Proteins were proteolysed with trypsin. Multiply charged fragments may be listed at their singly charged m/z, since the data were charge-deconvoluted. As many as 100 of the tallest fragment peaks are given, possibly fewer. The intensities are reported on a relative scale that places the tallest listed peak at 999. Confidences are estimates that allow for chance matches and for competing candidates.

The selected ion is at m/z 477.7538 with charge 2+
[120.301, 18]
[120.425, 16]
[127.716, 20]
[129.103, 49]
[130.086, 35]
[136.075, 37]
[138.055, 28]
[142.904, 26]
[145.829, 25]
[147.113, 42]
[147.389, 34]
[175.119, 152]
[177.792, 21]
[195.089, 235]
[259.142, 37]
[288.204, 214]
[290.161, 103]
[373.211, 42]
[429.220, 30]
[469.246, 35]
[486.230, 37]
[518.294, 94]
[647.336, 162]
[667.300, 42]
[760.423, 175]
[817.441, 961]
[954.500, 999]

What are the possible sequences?
#1 HGIETELR	secure, 99%

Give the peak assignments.
175.119 (y1); 195.089 (b2); 288.204 (y2); 290.161 (b3-H2O); 469.246 (p-NH3 2+); 518.294 (y4); 647.336 (y5); 667.300 (b6); 760.423 (y6); 817.441 (y7); 954.500 (p)

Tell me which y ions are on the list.
y1, y2, y4, y5, y6 and y7.